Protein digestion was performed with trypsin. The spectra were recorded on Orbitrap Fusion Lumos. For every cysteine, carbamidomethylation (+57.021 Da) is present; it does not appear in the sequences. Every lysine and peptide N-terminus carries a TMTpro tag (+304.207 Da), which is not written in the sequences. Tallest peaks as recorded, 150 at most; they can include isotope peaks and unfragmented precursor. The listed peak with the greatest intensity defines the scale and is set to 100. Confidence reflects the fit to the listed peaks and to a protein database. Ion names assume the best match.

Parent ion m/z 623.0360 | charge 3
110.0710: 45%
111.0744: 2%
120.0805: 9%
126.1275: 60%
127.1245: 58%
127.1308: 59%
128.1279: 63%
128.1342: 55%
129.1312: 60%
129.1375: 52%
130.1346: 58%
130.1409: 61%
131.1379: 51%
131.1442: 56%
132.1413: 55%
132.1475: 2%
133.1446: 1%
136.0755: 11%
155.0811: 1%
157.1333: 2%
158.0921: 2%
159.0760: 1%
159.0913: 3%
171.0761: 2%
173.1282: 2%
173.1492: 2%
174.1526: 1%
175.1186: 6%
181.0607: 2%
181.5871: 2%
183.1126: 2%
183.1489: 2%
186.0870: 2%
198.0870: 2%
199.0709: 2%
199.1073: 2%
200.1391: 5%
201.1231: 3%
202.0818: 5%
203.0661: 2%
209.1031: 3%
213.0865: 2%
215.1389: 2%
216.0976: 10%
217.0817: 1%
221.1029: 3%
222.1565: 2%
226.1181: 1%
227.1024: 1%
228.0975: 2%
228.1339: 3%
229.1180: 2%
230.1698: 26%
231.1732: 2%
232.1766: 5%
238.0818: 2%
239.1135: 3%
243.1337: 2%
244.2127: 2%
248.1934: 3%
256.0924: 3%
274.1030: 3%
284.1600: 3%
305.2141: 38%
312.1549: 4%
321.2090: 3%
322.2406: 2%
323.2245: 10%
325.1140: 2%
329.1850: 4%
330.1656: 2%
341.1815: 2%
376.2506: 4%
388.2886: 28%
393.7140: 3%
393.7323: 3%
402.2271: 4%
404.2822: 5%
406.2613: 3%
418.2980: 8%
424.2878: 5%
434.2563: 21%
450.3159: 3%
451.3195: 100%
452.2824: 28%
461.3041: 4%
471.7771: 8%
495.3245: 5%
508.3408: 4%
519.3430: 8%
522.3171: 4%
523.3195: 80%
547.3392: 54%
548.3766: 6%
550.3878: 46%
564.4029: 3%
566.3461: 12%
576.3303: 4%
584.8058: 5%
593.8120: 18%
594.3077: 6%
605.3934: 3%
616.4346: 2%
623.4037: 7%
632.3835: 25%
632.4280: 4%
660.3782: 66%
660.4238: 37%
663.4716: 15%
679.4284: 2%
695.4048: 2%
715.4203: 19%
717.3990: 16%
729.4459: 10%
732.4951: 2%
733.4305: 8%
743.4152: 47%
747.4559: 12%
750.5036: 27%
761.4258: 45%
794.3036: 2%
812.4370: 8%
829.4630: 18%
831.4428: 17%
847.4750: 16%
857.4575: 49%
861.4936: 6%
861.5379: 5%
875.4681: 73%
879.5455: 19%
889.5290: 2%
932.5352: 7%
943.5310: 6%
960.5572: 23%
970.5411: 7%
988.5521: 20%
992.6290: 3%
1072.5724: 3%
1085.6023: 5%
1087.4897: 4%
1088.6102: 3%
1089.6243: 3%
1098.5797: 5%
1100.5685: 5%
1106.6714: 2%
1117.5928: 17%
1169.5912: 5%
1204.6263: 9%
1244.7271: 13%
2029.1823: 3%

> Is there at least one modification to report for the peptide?
Nope.

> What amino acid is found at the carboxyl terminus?
Lysine (K).

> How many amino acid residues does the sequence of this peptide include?
Number of residues: 11.

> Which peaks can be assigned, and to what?
m/z 451.3195: y1
m/z 550.3878: y2
m/z 663.4716: y3
m/z 750.5036: y4
m/z 879.5455: y5
m/z 992.6290: y6
m/z 1106.6714: y7
m/z 452.2824: b1
m/z 523.3195: b2
m/z 660.3782: b3
m/z 761.4258: b4
m/z 875.4681: b5
m/z 988.5521: b6
m/z 1117.5928: b7
m/z 1204.6263: b8
m/z 732.4951: y4-H2O
m/z 861.5379: y5-H2O
m/z 743.4152: b4-H2O
m/z 857.4575: b5-H2O
m/z 970.5411: b6-H2O
m/z 1100.5685: b7-NH3
m/z 593.8120: b8-H2O^2+
m/z 424.2878: a1
m/z 495.3245: a2
m/z 632.3835: a3
m/z 733.4305: a4
m/z 847.4750: a5
m/z 960.5572: a6
m/z 173.1282: int(SL-CO)
m/z 183.1126: int(SL-H2O)
m/z 198.0870: int(TN-H2O)
m/z 199.0709: int(ES-H2O)
m/z 200.1391: int(NI-CO)
m/z 201.1231: int(SL)
m/z 209.1031: int(AH)
m/z 215.1389: int(IE-CO)
m/z 216.0976: int(TN)
m/z 217.0817: int(ES)
m/z 221.1029: int(HT-H2O)
m/z 228.1339: int(NI)
m/z 239.1135: int(HT)
m/z 243.1337: int(IE)
m/z 312.1549: int(IES-H2O)
m/z 330.1656: int(IES)
m/z 110.0710: immonium H
m/z 120.0805: immonium F
m/z 305.2141: cleaved tag
m/z 126.1275: reporter ion
m/z 127.1245: reporter ion
m/z 127.1308: reporter ion
m/z 128.1279: reporter ion
m/z 128.1342: reporter ion
m/z 129.1312: reporter ion
m/z 129.1375: reporter ion
m/z 130.1346: reporter ion
m/z 130.1409: reporter ion
m/z 131.1379: reporter ion
m/z 131.1442: reporter ion
m/z 132.1413: reporter ion
m/z 132.1475: reporter ion
m/z 133.1446: reporter ion
m/z 111.0744: immonium H 13C

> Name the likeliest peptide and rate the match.
FAHTNIESLVK
Match confidence: secure
Close rivals: n/a

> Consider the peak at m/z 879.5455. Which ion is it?
m/z 879.5455 is identified as y5, representing the last 5 residues (ESLVK), charge 1+.

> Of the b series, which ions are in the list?
b1, b2, b3, b4, b5, b6, b7 and b8.